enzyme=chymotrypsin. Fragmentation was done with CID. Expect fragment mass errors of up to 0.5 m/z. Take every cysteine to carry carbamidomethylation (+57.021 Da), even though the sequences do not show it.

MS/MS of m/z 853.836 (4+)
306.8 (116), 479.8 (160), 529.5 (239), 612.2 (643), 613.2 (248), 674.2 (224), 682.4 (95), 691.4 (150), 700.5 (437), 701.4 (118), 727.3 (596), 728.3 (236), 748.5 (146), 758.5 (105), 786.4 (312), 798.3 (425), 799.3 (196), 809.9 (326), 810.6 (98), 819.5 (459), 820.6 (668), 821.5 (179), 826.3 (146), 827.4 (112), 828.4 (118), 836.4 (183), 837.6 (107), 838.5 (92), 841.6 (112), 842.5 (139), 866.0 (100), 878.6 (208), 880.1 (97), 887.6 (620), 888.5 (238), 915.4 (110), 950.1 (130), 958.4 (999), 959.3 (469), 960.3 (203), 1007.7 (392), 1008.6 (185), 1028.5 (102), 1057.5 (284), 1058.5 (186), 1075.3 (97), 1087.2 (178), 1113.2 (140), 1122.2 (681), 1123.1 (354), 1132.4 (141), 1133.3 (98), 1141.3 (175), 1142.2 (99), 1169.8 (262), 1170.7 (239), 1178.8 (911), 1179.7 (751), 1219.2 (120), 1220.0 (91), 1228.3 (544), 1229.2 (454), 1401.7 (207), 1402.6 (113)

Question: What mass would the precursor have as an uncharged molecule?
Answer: By the relation M = (m/z − 1.00728) × 4, M is 3411.315 Da.

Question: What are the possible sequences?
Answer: HCECSPGSCGPGLDCVPEGDALVCADPCQAH
Confidence in the match: high
Not ruled out: none

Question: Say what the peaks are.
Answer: {"y8": 958.4, "b22^2+": 1178.8, "b21^2+": 1122.2, "y15^2+": 820.6, "y5": 612.2, "b16^2+": 887.6, "y6": 727.3, "b23^2+": 1228.3, "y8 13C": 959.3, "b13^2+": 700.5, "y7": 798.3, "y18^2+": 1007.7, "y9": 1057.5, "y22^2+ or b22-H2O^2+": 1169.8, "y5 13C": 613.2, "y6 13C": 728.3, "b5": 674.2, "y7 13C": 799.3, "y9 13C": 1058.5, "y21^2+": 1141.3, "y8^2+": 479.8, "b10": 1132.4, "b21-H2O^2+": 1113.2, "y17^2+": 950.1, "b23-H2O^2+": 1219.2, "b7": 828.4, "y5^2+": 306.8, "b8": 915.4, "b10 13C": 1133.3, "b9": 1075.3}

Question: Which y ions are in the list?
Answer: y5, y6, y7, y8, y9, y15, y17, y18 and y21.

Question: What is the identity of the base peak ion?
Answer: The identity of the m/z 958.4 peak is y8: the last 8 residues (CADPCQAH), charge 1+.

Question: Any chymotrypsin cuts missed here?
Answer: 2, C-terminal to L13 and L22.